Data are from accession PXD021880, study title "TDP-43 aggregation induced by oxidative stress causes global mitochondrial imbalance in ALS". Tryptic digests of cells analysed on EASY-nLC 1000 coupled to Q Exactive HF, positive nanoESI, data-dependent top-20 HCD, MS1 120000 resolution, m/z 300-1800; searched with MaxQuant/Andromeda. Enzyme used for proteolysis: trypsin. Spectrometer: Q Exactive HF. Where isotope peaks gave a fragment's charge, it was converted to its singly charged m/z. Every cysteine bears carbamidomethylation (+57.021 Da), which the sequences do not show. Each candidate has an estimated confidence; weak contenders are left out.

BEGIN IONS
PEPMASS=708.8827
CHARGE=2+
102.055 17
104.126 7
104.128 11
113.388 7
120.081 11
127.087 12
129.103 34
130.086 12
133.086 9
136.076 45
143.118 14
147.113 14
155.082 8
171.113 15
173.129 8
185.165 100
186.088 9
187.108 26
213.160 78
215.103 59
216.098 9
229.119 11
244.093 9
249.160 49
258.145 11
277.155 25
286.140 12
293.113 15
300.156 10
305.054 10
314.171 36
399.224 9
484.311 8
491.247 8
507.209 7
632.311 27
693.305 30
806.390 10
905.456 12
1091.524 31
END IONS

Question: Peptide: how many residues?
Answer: The peptide is 13 residues long.

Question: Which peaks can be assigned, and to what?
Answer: y1 +K = 147.113, y4 +TNE = 491.247, y6 +SD = 693.305, y7 +I = 806.390, y8 +V = 905.456, y10 +GE = 1091.524, b2 +VL = 213.160, y1-H2O = 129.103, y1-NH3 = 130.086, y2-H2O = 258.145, a2 = 185.165, int. GEV = 286.140, int. LGE = 300.156, int. LGEV = 399.224, Imm-E = 102.055

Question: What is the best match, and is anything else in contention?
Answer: VLLGEVISDTNEK
ID confidence: 99%

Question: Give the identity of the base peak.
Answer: m/z 185.165 represents a2, namely the first 2 residues (VL), charge 1+, minus CO.